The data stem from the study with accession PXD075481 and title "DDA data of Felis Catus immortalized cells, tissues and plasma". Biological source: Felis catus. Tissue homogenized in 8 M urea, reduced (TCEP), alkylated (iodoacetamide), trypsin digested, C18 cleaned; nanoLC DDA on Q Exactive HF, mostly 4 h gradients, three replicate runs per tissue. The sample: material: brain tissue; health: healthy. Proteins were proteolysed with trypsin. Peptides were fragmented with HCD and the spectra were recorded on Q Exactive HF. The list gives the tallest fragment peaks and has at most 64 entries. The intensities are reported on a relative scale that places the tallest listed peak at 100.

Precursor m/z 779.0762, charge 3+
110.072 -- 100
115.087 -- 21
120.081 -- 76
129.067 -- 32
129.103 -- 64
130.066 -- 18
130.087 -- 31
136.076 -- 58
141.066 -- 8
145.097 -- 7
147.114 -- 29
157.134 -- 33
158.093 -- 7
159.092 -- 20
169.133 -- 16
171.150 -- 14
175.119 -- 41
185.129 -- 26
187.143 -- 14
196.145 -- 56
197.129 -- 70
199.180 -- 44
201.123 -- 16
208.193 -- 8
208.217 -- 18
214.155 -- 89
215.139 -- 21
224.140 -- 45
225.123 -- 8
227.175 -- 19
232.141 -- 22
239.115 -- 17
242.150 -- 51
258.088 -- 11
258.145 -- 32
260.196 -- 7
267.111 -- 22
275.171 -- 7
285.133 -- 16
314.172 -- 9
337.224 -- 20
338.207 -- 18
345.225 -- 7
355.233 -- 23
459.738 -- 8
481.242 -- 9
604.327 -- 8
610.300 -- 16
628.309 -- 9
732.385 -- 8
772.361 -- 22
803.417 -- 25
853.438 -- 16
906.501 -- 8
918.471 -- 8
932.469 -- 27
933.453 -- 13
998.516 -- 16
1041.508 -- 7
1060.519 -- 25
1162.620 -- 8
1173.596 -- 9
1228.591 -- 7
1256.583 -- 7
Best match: IAEITHLQQQLQEAQQMLGR (confidence 0.99)
Mods: none; Chemical formula: C99H167N31O32S; Precursor mass error: -2.0 ppm; Share of listed intensity explained: 24%; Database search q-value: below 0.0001; Source protein: Intersectin 1 (ITSN1, A0ABI7YSG7); Position in protein: 521-540; Neutral mass: 2334.207 Da
Identified fragments:
110.072 -- 100 = immonium H
115.087 -- 21 = unassigned
120.081 -- 76 = unassigned
129.067 -- 32 = unassigned
129.103 -- 64 = unassigned
130.066 -- 18 = unassigned
130.087 -- 31 = unassigned
136.076 -- 58 = unassigned
141.066 -- 8 = unassigned
145.097 -- 7 = unassigned
147.114 -- 29 = unassigned
157.134 -- 33 = a(2)
158.093 -- 7 = y(1)-NH3
159.092 -- 20 = unassigned
169.133 -- 16 = unassigned
171.150 -- 14 = unassigned
175.119 -- 41 = y(1)
185.129 -- 26 = b(2)
187.143 -- 14 = unassigned
196.145 -- 56 = unassigned
197.129 -- 70 = unassigned
199.180 -- 44 = unassigned
201.123 -- 16 = unassigned
208.193 -- 8 = unassigned
208.217 -- 18 = unassigned
214.155 -- 89 = unassigned
215.139 -- 21 = unassigned
224.140 -- 45 = unassigned
225.123 -- 8 = unassigned
227.175 -- 19 = unassigned
232.141 -- 22 = y(2)
239.115 -- 17 = unassigned
242.150 -- 51 = unassigned
258.088 -- 11 = unassigned
258.145 -- 32 = unassigned
260.196 -- 7 = unassigned
267.111 -- 22 = unassigned
275.171 -- 7 = unassigned
285.133 -- 16 = unassigned
314.172 -- 9 = b(3)
337.224 -- 20 = unassigned
338.207 -- 18 = unassigned
345.225 -- 7 = y(3)
355.233 -- 23 = unassigned
459.738 -- 8 = unassigned
481.242 -- 9 = int EITH
604.327 -- 8 = y(5)
610.300 -- 16 = unassigned
628.309 -- 9 = unassigned
732.385 -- 8 = y(6)
772.361 -- 22 = unassigned
803.417 -- 25 = y(7)
853.438 -- 16 = unassigned
906.501 -- 8 = b(8)
918.471 -- 8 = unassigned
932.469 -- 27 = y(8)
933.453 -- 13 = unassigned
998.516 -- 16 = unassigned
1041.508 -- 7 = unassigned
1060.519 -- 25 = y(9)
1162.620 -- 8 = b(10)
1173.596 -- 9 = y(10)
1228.591 -- 7 = unassigned
1256.583 -- 7 = unassigned